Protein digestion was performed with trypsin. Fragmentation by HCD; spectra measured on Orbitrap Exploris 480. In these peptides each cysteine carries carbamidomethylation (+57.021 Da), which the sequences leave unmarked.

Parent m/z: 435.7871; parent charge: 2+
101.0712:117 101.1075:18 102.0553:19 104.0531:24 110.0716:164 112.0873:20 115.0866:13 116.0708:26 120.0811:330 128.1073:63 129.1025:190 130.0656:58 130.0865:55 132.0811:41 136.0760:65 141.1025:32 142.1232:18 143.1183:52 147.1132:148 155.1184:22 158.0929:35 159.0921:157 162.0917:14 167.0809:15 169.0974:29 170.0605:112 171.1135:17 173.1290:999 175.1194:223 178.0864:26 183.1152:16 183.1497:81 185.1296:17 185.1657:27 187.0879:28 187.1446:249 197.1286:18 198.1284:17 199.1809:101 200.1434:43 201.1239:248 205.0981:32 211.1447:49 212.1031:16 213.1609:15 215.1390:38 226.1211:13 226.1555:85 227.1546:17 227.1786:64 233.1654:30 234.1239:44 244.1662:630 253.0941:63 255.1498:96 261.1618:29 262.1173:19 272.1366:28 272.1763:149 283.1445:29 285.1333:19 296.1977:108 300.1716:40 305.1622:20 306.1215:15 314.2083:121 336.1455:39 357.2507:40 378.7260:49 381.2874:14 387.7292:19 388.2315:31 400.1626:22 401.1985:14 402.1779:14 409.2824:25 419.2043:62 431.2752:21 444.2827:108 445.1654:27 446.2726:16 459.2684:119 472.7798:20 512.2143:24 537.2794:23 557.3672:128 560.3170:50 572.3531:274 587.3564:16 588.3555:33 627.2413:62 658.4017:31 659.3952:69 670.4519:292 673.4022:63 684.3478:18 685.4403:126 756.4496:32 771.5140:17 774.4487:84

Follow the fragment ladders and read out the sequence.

At charge 2+, a precursor m/z of 435.7871 gives a neutral mass of 869.560 Da.

y series, read from the C-terminus, starting from water plus a proton (19.018):
y1 147.1132: +128.0954 = K
y2 244.1662: +97.0530 = P
y3 357.2507: +113.0845 = L/I
y4 444.2827: +87.0320 = S
y5 557.3672: +113.0845 = L/I
y6 670.4519: +113.0847 = L/I
The last y ion falls 200.12 short of MH+, which corresponds to a gap that may be L/I + S, or T + V (this step gives no order)

b ladder (N-terminus first), start = proton (1.007):
b2 201.1239: +200.1166 = a gap that may be L/I + S, or T + V (this step gives no order)
b3 314.2083: +113.0844 = L/I

Putting the steps together: <gap 200.1166>LLSLPK. This is not a full sequence. L stands for leucine or isoleucine, which have the same mass.

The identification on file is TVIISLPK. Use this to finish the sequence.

TV weighs 200.116, for the gap of 200.1166.
Whole peptide: calculated 869.559 Da, measured 869.560.

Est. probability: 99%
Assignments:
| m/z | ion |
|---|---|
| 173.1290 | a2 |
| 244.1662 | y2 |
| 670.4519 | y6 |
| 201.1239 | b2 |
| 129.1025 | y1-H2O |
| 147.1132 | y1 |
| 557.3672 | y5 |
| 314.2083 | b3 |
| 296.1977 | b3-H2O |
| 444.2827 | y4 |
| 226.1555 | y2-H2O |
| 130.0865 | y1-NH3 |
| 357.2507 | y3 |
| 409.2824 | b4-H2O |
| 101.1075 | immonium K |
| 183.1152 | b2-H2O |